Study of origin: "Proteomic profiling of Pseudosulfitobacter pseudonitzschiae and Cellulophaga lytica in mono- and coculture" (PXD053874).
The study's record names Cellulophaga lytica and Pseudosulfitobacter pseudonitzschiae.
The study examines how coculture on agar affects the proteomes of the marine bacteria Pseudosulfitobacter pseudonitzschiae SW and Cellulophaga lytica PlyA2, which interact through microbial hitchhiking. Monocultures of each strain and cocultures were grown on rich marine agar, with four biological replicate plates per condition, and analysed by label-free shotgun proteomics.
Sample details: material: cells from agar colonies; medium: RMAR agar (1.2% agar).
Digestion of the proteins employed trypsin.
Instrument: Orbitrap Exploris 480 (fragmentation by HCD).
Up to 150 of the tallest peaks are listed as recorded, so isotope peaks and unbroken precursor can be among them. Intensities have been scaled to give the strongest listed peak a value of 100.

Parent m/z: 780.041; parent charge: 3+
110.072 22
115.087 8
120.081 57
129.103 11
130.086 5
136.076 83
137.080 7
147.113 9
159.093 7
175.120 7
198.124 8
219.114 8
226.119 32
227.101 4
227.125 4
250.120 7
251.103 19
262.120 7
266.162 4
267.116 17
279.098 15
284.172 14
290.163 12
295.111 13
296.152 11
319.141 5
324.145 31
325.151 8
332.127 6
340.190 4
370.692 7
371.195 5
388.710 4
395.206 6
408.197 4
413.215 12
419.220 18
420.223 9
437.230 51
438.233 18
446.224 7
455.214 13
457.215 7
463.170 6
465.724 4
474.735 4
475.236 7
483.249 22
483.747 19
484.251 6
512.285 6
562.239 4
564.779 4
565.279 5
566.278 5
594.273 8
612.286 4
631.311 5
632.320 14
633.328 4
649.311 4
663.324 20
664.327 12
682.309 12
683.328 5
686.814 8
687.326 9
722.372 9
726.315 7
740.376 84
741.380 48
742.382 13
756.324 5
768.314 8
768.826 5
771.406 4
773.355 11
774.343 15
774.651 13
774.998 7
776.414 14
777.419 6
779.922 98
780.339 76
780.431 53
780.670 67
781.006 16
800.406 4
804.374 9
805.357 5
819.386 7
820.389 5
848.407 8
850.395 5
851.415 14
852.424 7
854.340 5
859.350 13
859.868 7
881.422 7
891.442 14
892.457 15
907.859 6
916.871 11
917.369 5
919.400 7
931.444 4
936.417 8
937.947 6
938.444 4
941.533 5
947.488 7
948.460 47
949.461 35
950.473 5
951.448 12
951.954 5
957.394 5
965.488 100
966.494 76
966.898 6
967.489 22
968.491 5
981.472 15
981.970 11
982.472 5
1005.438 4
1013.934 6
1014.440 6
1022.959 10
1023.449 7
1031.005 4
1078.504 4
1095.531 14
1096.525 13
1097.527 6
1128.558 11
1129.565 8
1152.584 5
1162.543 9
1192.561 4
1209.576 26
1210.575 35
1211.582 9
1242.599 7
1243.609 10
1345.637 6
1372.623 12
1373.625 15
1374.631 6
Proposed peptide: HWIPELDGFN(+0.98)YPQPMVEHK
Assignment confidence: fair
Next best: HWIPELDGFNYPQPMVEHK selected as M+1 - speculative
Source protein: Deoxyribodipyrimidine photo-lyase (Celly_0463, F0R9H6); Location: 395-413; Protein's organism: Cellulophaga lytica; Measured neutral mass: 2337.101 Da
Annotated peaks (top candidate): y1 147.113; y2 284.172; y3 413.215; y4 512.285; y6 740.376; y6++ 370.692; y8 965.488; y8++ 483.249; y9 1128.558; y9++ 564.779; y16++ 951.448; b2 324.145; b3 437.230; b5 663.324; b6 776.414; b6++ 388.710; b7 891.442; b7++ 446.224; b8 948.460; b8++ 474.735; b9 1095.531; b10 1210.575; b11 1373.625; b14++ 848.407; y1-H2O 129.103; y1-NH3 130.086; y2-H2O 266.162; y3-H2O 395.206; y6-H2O 722.372; y7-NH3 851.415; y8-H2O 947.488; y11-H2O 1372.623; y11-H2O++ 686.814; y11-NH3++ 687.326; b3-H2O 419.220; b8-H2O++ 465.724; b10-H2O 1192.561; a2 296.152; internal PQ-CO 198.124; internal PQ 226.119; internal N(+0.98)Y-CO 251.103; internal N(+0.98)Y 279.098; internal IPE 340.190; internal PELD 455.214; internal PMVE 457.215; internal PMVEH 594.273; H immonium 110.072; F immonium 120.081; Y immonium 136.076; W immonium 159.093; Y immonium iso1 137.080; b2 iso1 325.151; y6++ iso1 371.195; b3-H2O iso1 420.223; b3 iso1 438.233; y8++ iso1 483.747; y8++ iso2 484.251; y9++ iso1 565.279; b5 iso1 664.327; y6 iso1 741.380; y6 iso2 742.382; b6 iso1 777.419; y7-NH3 iso1 852.424; b8 iso1 949.461; b8 iso2 950.473; y16++ iso1 951.954; y8 iso1 966.494; y8 iso2 967.489; y8 iso3 968.491; b9 iso1 1096.525; b9 iso2 1097.527; y9 iso1 1129.565; b10 iso1 1211.582; b11 iso1 1374.631